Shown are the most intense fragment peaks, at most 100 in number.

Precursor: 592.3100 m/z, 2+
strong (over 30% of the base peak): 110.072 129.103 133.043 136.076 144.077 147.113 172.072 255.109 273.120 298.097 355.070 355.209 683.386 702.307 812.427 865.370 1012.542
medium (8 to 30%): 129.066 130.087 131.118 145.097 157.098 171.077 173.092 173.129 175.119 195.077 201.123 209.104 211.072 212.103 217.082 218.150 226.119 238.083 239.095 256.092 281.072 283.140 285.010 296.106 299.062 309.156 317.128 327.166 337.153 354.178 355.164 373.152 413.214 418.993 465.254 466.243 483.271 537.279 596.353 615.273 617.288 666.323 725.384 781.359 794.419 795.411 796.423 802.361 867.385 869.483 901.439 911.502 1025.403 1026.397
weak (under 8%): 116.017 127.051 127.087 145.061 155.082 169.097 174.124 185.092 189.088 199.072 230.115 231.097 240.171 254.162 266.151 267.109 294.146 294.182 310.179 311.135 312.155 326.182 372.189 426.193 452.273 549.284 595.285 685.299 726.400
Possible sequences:
* [Carbamyl]-QTVESIQHAK 0.99
Modified residues: carbamylation on the N-terminus
Mass error: +5.2 ppm
Intensity explained: 43%
Order not fixed by the main ion series: none
Marked peaks:
imm. H 110.072
y1-H2O 129.103
y1-NH3 130.087
a1 144.077
y1 147.113
b1 172.072
y2-NH3 201.123
y2 218.150
b2-H2O 255.109
b2-NH3 256.092
b2 273.120
b3-H2O 354.178
b3-NH3 355.164
y3 355.209
b3 372.189
y4-H2O 465.254
y4-NH3 466.243
y4 483.271
y5 596.353
y6 683.386
y7-H2O 794.419
y7 812.427
y8 911.502
y9 1012.542

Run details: Sample origin: Homo sapiens. Experimental condition: strain: HEK293T; material: cells; method: Q Exactive, data-dependent MS/MS. The protein sample was treated with trypsin for digestion. Acquired with HCD fragmentation.